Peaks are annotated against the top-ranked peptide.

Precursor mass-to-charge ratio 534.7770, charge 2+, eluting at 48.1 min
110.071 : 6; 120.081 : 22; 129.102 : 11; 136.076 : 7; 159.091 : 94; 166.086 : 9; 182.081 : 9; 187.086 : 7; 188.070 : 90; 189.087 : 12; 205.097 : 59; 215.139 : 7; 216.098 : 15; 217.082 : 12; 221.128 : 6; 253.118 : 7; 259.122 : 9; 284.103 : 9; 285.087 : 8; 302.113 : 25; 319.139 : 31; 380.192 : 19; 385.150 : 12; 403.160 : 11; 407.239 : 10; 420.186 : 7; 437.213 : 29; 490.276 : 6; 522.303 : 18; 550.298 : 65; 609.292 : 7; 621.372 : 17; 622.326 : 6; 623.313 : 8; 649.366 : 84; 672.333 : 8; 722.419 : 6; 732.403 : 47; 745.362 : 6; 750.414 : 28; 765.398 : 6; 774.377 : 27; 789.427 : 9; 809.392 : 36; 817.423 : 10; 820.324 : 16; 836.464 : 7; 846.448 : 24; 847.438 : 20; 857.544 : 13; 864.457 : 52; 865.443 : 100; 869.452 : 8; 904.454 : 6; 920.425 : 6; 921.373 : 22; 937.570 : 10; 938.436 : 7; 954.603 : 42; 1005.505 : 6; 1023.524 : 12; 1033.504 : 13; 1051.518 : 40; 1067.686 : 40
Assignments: 110.071 imm(H), 159.091 imm(W), 187.086 y1-H2O, 205.097 y1, 215.139 a2, 216.098 int(TN), 302.113 y2-NH3, 319.139 y2, 380.192 b3, 403.160 y3-NH3, 407.239 int(HGIV), 420.186 y3, 437.213 b4, 522.303 a5, 550.298 b5, 621.372 a6, 649.366 b6, 672.333 y6-NH3, 722.419 a7, 732.403 b7-H2O, 750.414 b7, 809.392 y7-NH3, 836.464 a8, 846.448 b8-H2O, 847.438 b8-NH3, 864.457 b8, 938.436 y8-NH3
Leading candidate: IEHGIVTNW (confidence 99%)
Calculated monoisotopic mass: 1067.5400 Da
Intensity explained: 54%
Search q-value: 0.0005

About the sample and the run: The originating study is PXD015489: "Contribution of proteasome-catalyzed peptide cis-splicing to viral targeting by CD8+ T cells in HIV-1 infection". Sample species: Homo sapiens. Recorded for this sample: strain: C8166; material: T cell line cells; treatment: uninfected; extract: HLA class I-bound peptides (W6/32 immunoprecipitation). No enzymatic digestion preceded the measurement of these peptides. Instrument: Orbitrap Fusion Lumos.